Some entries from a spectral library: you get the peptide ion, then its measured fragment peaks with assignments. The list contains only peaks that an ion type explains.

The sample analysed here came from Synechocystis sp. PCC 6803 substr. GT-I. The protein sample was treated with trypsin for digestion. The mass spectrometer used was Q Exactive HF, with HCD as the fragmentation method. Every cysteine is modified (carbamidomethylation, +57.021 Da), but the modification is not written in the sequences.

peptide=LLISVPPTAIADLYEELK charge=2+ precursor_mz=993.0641
1459.769 / 100 = y13,
730.388 / 56 = y13++,
227.175 / 30 = b2,
282.181 / 25 = int(ISV-H2O),
409.281 / 23 = b4-H2O,
199.181 / 13 = a2,
413.276 / 11 = int(LISV),
300.192 / 10 = int(ISV),
508.350 / 9 = b5-H2O,
1362.716 / 8 = y12,
296.197 / 8 = int(LIS-H2O),
340.259 / 7 = b3,
427.292 / 7 = b4,
794.429 / 6 = y6,
480.282 / 5 = int(PPTAI),
980.493 / 5 = y8,
1441.754 / 4 = y13-H2O,
195.113 / 4 = int(PP),
1164.609 / 3 = y10,
1645.870 / 3 = y15,
201.123 / 3 = int(IS),
1265.659 / 3 = y11,
681.866 / 3 = y12++,
260.197 / 3 = y2,
1093.576 / 3 = y9,
551.318 / 3 = int(PPTAIA),
367.198 / 3 = int(PPTA),
681.347 / 3 = y5,
314.208 / 3 = int(LIS),
909.456 / 2 = y7
ID confidence: high, 99%

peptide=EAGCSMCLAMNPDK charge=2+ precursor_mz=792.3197
359.193 / 100 = y3,
948.428 / 75 = y8,
1166.501 / 74 = y10,
675.313 / 61 = y6,
473.236 / 51 = y4,
1079.469 / 44 = y9,
788.397 / 39 = y7,
604.276 / 36 = y5,
133.043 / 28 = C(cam) immonium,
173.092 / 27 = a2,
183.077 / 26 = b2-H2O,
1383.552 / 21 = y12,
212.103 / 16 = int(NP),
456.208 / 14 = y4-NH3,
201.087 / 14 = b2,
147.113 / 14 = y1,
400.129 / 14 = b4-H2O,
262.140 / 14 = y2,
487.161 / 12 = b5-H2O,
218.060 / 11 = int(GC),
341.181 / 10 = y3-H2O,
1326.530 / 9 = y11,
345.160 / 8 = int(CLA),
305.091 / 7 = int(GCS),
618.203 / 7 = b6-H2O,
213.087 / 6 = int(PD),
778.231 / 6 = b7-H2O,
258.109 / 6 = b3,
190.065 / 6 = int(GC-CO),
931.400 / 6 = y8-NH3,
379.109 / 5 = int(CSM),
476.201 / 5 = int(MCLA),
129.102 / 5 = y1-H2O,
455.224 / 5 = y4-H2O,
327.131 / 5 = int(NPD),
418.143 / 5 = b4,
287.081 / 4 = int(GCS-H2O),
130.086 / 4 = y1-NH3,
962.354 / 4 = b9-H2O,
980.364 / 4 = b9,
891.314 / 4 = b8-H2O,
289.097 / 4 = int(AGC),
390.144 / 4 = a4,
129.066 / 4 = int(AG),
240.098 / 4 = b3-H2O,
587.251 / 4 = y5-NH3,
274.122 / 3 = int(CL),
1148.487 / 3 = y10-H2O,
248.070 / 3 = int(CS),
505.173 / 3 = b5,
361.099 / 2 = int(CSM-H2O),
636.218 / 2 = b6,
663.770 / 2 = y11++,
474.717 / 2 = y8++,
185.092 / 1 = int(PD-CO),
909.327 / 1 = b8,
292.078 / 1 = int(MC),
458.170 / 1 = int(MNPD),
405.162 / 1 = int(MCL)
ID confidence: high, 99%

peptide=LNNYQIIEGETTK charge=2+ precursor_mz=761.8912
890.484 / 100 = y8,
777.400 / 92 = y7,
535.272 / 65 = y5,
228.134 / 64 = b2,
1018.537 / 63 = y9,
136.076 / 58 = Y immonium,
664.319 / 57 = y6,
1181.604 / 48 = y10,
147.113 / 41 = y1,
342.178 / 41 = b3,
1295.647 / 37 = y11,
325.151 / 31 = b3-NH3,
1001.515 / 30 = y9-NH3,
211.108 / 17 = b2-NH3,
129.102 / 15 = y1-H2O,
349.208 / 12 = y3
ID confidence: high, 99%

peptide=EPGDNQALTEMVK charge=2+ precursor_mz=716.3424
791.433 / 100 = y7,
607.312 / 84 = y5,
720.396 / 80 = y6,
147.113 / 70 = y1,
209.092 / 68 = b2-H2O,
694.280 / 52 = b7-H2O,
623.242 / 48 = b6-H2O,
377.222 / 42 = y3,
495.183 / 41 = b5-H2O,
246.181 / 40 = y2,
381.141 / 36 = b4-H2O,
506.265 / 34 = y4,
651.822 / 32 = y12++,
919.491 / 31 = y8,
130.086 / 27 = y1-NH3,
1033.535 / 25 = y9,
902.466 / 23 = y8-NH3,
1205.582 / 23 = y11,
129.102 / 19 = y1-H2O,
287.099 / 18 = int(GDN),
199.108 / 14 = a2,
173.056 / 13 = int(GD),
512.211 / 13 = int(PGDNQ),
1016.511 / 11 = y9-NH3,
488.254 / 9 = y4-H2O,
362.138 / 9 = int(TEM),
1188.559 / 8 = y11-NH3,
104.053 / 8 = M immonium,
807.363 / 7 = b8-H2O,
243.109 / 6 = int(NQ),
1148.564 / 6 = y10,
461.207 / 6 = int(TEMV),
702.387 / 6 = y6-H2O,
101.071 / 5 = Q immonium,
643.310 / 5 = y12-NH3++,
589.299 / 5 = y5-H2O,
228.171 / 5 = y2-H2O,
231.098 / 5 = int(TE),
344.182 / 5 = int(LTE),
384.151 / 5 = int(PGDN),
475.224 / 5 = int(LTEM),
901.480 / 4 = y8-H2O,
102.055 / 4 = a1,
1055.461 / 4 = b10,
712.290 / 4 = b7,
145.061 / 4 = int(GD-CO),
314.146 / 4 = int(NQA)
ID confidence: high, 99%

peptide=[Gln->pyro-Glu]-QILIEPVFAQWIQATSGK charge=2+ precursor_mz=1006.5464
1432.758 / 100 = y13,
338.207 / 54 = b3,
451.291 / 44 = b4,
1236.638 / 41 = y11,
423.296 / 36 = a4,
1089.569 / 29 = y10,
890.473 / 28 = y8,
243.134 / 26 = int(IE),
591.310 / 24 = y6,
1561.802 / 22 = y14,
704.393 / 21 = y7,
1018.532 / 20 = y9,
716.882 / 18 = y13++,
197.129 / 16 = a2,
580.334 / 15 = b5,
463.251 / 14 = y5,
291.166 / 14 = y3,
543.293 / 13 = int(PVFAQ),
199.181 / 13 = int(IL-CO),
356.218 / 13 = int(LIE),
392.214 / 12 = y4,
729.372 / 12 = int(PVFAQW),
344.197 / 11 = int(PVF),
227.175 / 10 = int(IL),
415.234 / 9 = int(PVFA),
1001.507 / 8 = y9-NH3,
574.283 / 7 = y6-NH3,
204.134 / 6 = y2,
1543.793 / 6 = y14-H2O,
1415.742 / 5 = y13-NH3,
310.212 / 5 = a3,
1335.703 / 5 = y12,
573.299 / 4 = y6-H2O,
347.171 / 3 = int(FAQ),
215.139 / 3 = int(IE-CO),
533.252 / 3 = int(FAQW),
1414.748 / 3 = y13-H2O,
340.187 / 3 = int(IEP),
1308.702 / 3 = b11,
326.171 / 3 = int(EPV),
708.373 / 3 = y13-NH3++,
428.231 / 2 = int(QWI),
147.113 / 2 = y1,
1072.550 / 2 = y10-NH3,
776.452 / 2 = b7,
386.182 / 2 = int(AQW),
499.267 / 2 = int(AQWI),
1219.621 / 2 = y11-NH3,
473.237 / 2 = int(EPVF),
781.408 / 2 = y14++,
1000.525 / 2 = y9-H2O,
1071.559 / 2 = y10-H2O,
219.113 / 1 = int(FA),
1675.893 / 1 = y15 M+1,
308.160 / 1 = int(EPV-H2O),
200.103 / 1 = int(AQ),
872.464 / 1 = y8-H2O,
439.254 / 1 = int(IEPV),
315.145 / 1 = int(QW),
707.878 / 1 = y13-H2O++,
552.342 / 1 = a5,
1674.882 / 1 = y15,
1218.628 / 1 = y11-H2O,
445.242 / 1 = y5-H2O
ID confidence: high, 99%